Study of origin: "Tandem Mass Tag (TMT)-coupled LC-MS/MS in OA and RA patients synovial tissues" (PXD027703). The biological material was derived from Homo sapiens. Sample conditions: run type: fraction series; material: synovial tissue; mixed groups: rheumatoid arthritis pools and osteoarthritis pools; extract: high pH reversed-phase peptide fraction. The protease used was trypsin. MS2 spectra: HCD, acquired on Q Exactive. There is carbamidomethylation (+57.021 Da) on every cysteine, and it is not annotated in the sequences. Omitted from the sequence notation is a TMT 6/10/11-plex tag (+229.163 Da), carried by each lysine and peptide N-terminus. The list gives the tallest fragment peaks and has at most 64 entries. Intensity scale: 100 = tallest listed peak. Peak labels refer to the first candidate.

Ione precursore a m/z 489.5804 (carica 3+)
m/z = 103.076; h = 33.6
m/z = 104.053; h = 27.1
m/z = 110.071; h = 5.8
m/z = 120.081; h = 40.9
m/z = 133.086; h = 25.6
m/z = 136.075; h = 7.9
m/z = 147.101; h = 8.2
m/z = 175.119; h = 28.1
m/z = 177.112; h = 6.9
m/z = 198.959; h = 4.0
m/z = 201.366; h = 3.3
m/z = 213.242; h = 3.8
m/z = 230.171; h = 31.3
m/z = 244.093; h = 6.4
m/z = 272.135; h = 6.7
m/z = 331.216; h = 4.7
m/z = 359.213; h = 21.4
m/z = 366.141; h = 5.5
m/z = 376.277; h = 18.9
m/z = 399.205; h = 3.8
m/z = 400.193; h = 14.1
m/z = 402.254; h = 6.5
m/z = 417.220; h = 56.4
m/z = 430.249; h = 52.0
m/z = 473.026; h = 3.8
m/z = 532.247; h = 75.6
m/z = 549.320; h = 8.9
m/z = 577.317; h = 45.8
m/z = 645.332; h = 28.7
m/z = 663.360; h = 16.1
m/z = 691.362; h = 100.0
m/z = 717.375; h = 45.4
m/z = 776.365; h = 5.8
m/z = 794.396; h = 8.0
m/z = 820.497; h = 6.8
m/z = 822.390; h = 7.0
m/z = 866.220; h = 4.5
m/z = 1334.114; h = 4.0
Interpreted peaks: 175.12 is y1 +R; 417.22 is y3 +QN; 532.25 is y4 +D; 645.33 is y5 +I; 776.37 is y6 +M; 359.21 is b1 +E; 430.25 is b2 +A; 577.32 is b3 +F; 691.36 is b4 +N; 272.14 is y2-NH3; 400.19 is y3-NH3; 331.22 is a1; 402.25 is a2; 549.32 is a3; 244.09 is int DQ; 104.05 is immonium M; 120.08 is immonium F; 230.17 is cleaved tag
Candidate peptides: {"EAFNMIDQNR": 0.99}
Monoisotopic mass: 1465.7187 Da | Share of listed intensity explained: 72% | Cleavages seen: 8 of 9 | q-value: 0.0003 | Precursor neutral mass: 1465.719 Da